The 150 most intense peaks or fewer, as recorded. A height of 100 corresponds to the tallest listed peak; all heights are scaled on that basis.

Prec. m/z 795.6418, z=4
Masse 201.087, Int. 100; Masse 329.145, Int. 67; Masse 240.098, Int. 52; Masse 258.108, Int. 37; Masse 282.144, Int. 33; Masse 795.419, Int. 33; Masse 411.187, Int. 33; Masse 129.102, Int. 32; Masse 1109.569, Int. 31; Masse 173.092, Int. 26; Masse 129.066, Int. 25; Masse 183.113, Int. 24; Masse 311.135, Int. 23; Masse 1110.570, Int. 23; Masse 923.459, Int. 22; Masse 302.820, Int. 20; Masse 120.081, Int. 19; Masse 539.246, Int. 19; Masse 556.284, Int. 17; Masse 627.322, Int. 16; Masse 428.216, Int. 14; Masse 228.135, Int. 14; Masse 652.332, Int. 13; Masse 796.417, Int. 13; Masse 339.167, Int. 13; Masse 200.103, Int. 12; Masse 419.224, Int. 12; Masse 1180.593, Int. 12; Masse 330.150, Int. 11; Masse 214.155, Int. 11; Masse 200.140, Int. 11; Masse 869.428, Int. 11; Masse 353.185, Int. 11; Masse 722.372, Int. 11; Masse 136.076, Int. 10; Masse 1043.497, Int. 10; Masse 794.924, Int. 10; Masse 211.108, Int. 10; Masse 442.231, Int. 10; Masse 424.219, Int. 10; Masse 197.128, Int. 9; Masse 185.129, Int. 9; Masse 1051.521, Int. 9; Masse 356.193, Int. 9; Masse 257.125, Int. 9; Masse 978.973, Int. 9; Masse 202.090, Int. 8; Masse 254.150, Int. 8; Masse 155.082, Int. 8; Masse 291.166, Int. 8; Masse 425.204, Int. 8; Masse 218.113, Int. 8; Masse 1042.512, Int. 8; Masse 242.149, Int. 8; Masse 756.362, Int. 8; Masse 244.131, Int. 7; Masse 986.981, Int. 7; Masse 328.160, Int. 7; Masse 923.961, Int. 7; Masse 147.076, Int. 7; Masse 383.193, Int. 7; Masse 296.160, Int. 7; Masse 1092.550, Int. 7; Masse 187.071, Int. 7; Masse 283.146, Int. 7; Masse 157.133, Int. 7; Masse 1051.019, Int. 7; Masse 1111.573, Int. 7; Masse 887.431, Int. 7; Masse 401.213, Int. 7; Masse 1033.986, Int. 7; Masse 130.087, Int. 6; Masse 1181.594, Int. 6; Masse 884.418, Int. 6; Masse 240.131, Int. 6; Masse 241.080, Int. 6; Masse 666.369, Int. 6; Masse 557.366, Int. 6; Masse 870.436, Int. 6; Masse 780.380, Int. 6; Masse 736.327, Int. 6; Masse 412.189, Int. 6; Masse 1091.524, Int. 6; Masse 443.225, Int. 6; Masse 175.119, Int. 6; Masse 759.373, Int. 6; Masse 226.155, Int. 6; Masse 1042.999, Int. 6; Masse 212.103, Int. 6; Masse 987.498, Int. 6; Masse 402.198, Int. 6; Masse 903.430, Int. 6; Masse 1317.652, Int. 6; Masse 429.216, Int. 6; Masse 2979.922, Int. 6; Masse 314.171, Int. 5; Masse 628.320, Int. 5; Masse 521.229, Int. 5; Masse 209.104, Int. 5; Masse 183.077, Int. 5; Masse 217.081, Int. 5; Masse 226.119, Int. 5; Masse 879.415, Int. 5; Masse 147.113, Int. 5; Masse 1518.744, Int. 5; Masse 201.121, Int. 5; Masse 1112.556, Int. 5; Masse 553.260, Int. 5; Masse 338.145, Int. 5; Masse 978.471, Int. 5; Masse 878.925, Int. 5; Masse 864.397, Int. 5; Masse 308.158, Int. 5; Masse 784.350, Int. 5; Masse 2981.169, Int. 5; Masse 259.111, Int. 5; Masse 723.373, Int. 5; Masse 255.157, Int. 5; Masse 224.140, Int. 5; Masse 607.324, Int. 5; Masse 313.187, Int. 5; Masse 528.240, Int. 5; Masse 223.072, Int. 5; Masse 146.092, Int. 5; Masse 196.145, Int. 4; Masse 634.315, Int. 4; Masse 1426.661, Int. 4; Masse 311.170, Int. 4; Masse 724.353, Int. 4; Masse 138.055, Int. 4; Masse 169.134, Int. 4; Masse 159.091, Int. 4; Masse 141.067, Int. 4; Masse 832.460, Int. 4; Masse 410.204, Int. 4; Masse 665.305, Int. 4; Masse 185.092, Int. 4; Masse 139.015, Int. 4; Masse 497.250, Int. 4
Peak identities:
147.113	y1
291.166	y3
419.224	y4
556.284	y5
627.322	y6
756.362	y7
884.418	y8
1109.569	y10
1180.593	y11
1317.652	y12
759.373	y14^2
887.431	y16^2
986.981	y18^2
1051.019	y19^2
211.108	b2
282.144	b3
411.187	b4
539.246	b5
652.332	b6
129.102	y1-18
130.087	y1-17
401.213	y4-18
402.198	y4-17
1092.550	y10-17
878.925	y16-17^2
978.471	y18-17^2
1042.512	y19-17^2
1091.524	y20-18^2
521.229	b5-18
634.315	b6-18
183.113	a2
254.150	a3
383.193	a4
296.160	LAE-18 internal
311.135	AEQ-18 internal
313.187	QLA internal
314.171	LAE internal
328.160	QQA internal
329.145	AEQ internal
338.145	AEH internal
356.193	QVQ internal
428.216	VAEQ internal
442.231	AEQL internal
283.146	b3+i
330.150	AEQ internal+i
412.189	b4+i
429.216	VAEQ internal+i
628.320	y6+i
978.973	y18-17^2+i
1051.521	y19^2+i
1110.570	y10+i
1111.573	y10+2i
1181.594	y11+i
First choice: (-17.03)-QVAEQLAEQVQQAQQAEHAPKQEAHQGSK
Confidence in the match: 0.99
Modified residues: cyclisation to pyroglutamate on the N-terminus; Formula: C133H211N43O48; Precursor mass error: -0.3 ppm; Bond coverage: 19 of 28; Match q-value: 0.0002; Measured neutral mass: 3178.538 Da

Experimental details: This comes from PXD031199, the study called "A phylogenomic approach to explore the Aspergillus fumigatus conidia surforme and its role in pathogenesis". Sample conditions: material: conidial surface peptides (trypsin shaving); medium: potato dextrose agar. The enzyme used for digestion was trypsin. MS used: Q Exactive HF.